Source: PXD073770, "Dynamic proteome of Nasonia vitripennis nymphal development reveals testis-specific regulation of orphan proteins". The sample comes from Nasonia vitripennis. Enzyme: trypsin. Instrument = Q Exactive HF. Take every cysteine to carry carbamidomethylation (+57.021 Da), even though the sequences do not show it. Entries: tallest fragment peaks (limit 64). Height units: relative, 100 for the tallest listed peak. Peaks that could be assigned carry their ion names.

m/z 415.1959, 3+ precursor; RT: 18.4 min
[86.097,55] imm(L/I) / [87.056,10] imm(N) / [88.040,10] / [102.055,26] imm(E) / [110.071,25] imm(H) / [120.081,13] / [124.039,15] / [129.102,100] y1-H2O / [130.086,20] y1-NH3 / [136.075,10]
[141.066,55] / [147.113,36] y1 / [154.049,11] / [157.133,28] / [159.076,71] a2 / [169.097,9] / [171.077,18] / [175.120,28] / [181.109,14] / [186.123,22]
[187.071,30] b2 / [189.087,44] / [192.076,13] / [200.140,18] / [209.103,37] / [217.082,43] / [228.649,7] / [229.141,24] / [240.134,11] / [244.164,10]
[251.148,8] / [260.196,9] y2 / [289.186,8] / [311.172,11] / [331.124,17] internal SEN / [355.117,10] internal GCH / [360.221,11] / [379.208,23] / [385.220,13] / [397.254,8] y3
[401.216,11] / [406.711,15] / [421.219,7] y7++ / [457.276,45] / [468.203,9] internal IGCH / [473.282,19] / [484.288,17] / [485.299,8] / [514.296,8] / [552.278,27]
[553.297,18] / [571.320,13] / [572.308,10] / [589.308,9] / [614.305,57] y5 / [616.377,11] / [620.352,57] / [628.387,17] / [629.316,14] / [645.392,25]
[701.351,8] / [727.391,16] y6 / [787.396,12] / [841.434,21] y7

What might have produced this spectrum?
GESENIGCHIK
Probability: 99%
Another precursor seems to contribute: IRDVSTDPAAAK (3+, m/z 415.23): y3 at 289.186; y4 at 360.221; b3 at 385.220; y5 at 457.276; b4 at 484.288; b5 at 571.320; b7 at 787.396